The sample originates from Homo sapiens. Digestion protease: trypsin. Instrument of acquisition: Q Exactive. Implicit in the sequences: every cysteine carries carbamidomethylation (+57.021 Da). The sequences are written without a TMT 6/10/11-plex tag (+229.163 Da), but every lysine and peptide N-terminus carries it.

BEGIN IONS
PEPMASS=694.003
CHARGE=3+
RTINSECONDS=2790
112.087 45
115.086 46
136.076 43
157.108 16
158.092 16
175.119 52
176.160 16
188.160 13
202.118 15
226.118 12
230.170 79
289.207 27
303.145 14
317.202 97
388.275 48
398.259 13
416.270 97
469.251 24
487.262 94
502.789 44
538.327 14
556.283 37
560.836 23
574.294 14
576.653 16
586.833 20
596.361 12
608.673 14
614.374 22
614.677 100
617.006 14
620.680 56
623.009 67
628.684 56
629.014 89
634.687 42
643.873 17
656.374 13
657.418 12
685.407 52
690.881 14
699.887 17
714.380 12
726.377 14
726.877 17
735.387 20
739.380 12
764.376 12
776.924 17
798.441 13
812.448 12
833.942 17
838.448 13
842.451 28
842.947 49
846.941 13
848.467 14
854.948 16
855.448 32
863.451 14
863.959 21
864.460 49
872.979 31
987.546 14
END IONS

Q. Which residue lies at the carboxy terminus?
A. That is arginine (R).

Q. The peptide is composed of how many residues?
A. Length: 16 residues.

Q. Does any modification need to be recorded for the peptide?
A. Yes, modified as follows: phosphorylation on S9 and phosphorylation on S11.

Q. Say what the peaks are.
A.
y1: 175.12
y5: 487.26
b1: 317.20
b2: 416.27
b4: 614.37
b5: 685.41
b6: 848.47
b7^2: 502.79
y1-18: 157.11
y1-17: 158.09
y5-18: 469.25
y6-98: 556.28
b2-18: 398.26
b4-18: 596.36
b7-17: 987.55
b9-98^2: 586.83
a1: 289.21
a2: 388.28
internal-PGA: 226.12
imm. R-17: 112.09
imm. Y: 136.08
tag ion: 230.17

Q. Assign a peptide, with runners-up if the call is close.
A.
* SVPTAYRVS(+79.97)RS(+79.97)PGASR (confident, 98%)

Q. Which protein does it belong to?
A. Splicing factor, suppressor of white-apricot homolog (SFSWAP, Q12872), residues 824 to 839.

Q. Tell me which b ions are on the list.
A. b1, b2, b4, b5, b6 and b7.